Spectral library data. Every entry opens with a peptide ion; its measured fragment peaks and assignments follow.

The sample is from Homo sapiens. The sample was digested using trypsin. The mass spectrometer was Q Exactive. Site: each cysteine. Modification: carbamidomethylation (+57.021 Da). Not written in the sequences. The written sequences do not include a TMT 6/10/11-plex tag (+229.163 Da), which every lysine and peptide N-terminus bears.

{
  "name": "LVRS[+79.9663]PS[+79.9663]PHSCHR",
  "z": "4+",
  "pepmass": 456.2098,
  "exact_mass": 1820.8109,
  "peak_mz": [110.071, 112.087, 115.086, 116.070, 158.092, 166.061, 167.081, 175.119, 195.076, 207.124, 230.170, 235.119, 252.145, 276.109, 295.151, 299.715, 308.720, 312.177, 315.259, 329.233, 334.226, 343.231, 343.253, 348.653, 369.217, 382.752, 383.214, 385.129, 403.265, 412.271, 417.262, 426.268, 442.322, 459.348, 466.251, 472.207, 541.230, 542.212, 559.240, 696.297],
  "abundance": [100, 15, 11, 5, 10, 8, 18, 53, 6, 8, 24, 17, 7, 6, 9, 24, 6, 11, 10, 18, 23, 5, 30, 10, 11, 8, 7, 5, 6, 10, 12, 24, 16, 8, 8, 15, 5, 6, 64, 18],
  "ann": ["immonium H", "immonium R-17", "", "", "y1-17", "", "", "y1", "", "internal PH-28", "tag ion", "internal PH", "", "", "y2-17", "b3^2+", "", "y2", "a1", "", "b4-98^2+", "", "b1", "y5^2+", "", "b5-98^2+", "b4^2+", "internal HSC", "", "", "", "", "b2", "", "b6-98^2+", "y3", "y4-18", "y4-17", "y4", "y5"]
}
Match confidence: very high, 99%